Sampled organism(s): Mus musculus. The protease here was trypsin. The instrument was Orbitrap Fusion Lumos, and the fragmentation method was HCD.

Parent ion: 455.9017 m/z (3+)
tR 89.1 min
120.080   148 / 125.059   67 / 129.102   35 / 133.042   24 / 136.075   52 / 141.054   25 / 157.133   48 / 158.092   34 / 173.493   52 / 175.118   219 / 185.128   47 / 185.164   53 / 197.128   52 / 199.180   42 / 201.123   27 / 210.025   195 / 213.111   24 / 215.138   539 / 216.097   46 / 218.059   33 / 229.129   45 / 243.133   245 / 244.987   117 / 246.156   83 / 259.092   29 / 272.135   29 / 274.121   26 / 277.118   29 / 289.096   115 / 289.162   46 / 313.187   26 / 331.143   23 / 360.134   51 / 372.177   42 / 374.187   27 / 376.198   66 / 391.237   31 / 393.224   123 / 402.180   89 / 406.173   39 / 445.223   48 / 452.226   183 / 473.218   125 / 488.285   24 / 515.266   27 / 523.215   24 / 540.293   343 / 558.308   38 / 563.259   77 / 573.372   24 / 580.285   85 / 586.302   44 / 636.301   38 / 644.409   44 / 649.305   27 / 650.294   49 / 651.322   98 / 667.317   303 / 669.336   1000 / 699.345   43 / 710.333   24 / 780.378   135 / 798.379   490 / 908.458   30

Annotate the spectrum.
175.118	y1 +R
289.162	y2 +N
452.226	y3 +Y
580.285	y4 +Q
667.317	y5 +S
908.458	y8 +GAI
185.128	b2 +IA
515.266	b5 +IC[Carbamidomethyl]G
586.302	b6 +A
158.092	y1-NH3
272.135	y2-NH3
563.259	y4-NH3
649.305	y5-H2O
650.294	y5-NH3
157.133	a2
558.308	a6
289.096	internal C[Carbamidomethyl]GA
331.143	internal IC[Carbamidomethyl]G
402.180	internal AIC[Carbamidomethyl]G
406.173	internal QYN
133.042	imm C(cam)
136.075	imm Y

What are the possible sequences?
IAIC[Carbamidomethyl]GAISQYNR - 99%
Further peaks fit a co-eluting peptide: LEEFFAR, 2+, precursor 456.24. Ions: b2 243.133, y2 246.156, b3 372.177, y3 393.224, y4 540.293, y5 669.336, y6 798.379